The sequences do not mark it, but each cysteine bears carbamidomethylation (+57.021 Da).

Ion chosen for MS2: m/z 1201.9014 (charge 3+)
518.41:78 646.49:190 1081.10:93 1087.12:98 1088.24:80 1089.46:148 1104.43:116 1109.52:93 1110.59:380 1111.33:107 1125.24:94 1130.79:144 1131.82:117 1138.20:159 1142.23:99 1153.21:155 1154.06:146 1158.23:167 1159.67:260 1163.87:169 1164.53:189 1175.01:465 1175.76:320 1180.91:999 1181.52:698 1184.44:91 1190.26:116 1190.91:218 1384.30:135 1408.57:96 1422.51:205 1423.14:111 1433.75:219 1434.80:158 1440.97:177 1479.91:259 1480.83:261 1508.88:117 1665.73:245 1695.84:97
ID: DVMQNHLLQMLCLVAM(ox)EKPASTNSDDVRDEK
Confidence in the match: very weak, 35%
Other contenders: DVMQNHLLQM(ox)LCLVAMEKPASTNSDDVRDEK (very weak, 20%)
Observed mass: 3602.682 Da
Marked peaks under the best match: 646.49 y5, 1087.12 y28^3+, 1110.59 b29^3+, 1130.79 y29^3+, 1153.21 b30^3+, 1163.87 y30^3+, 1422.51 b25^2+, 1433.75 y13, 1434.80 y13 13C, 1479.91 b26^2+, 1508.88 y26^2+, 1695.84 b14

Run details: Sampled organism(s): Homo sapiens. Sample details: strain: HEK293T; material: Flag-immunopurified G6PD from cells; genotype: G6PD site-specific acetyl-lysine K89; extract: in-gel trypsin digest of G6PD band. Proteins were proteolysed with trypsin. Instrument: LTQ Orbitrap, CID. Fragment m/z values are accurate only to about 0.5.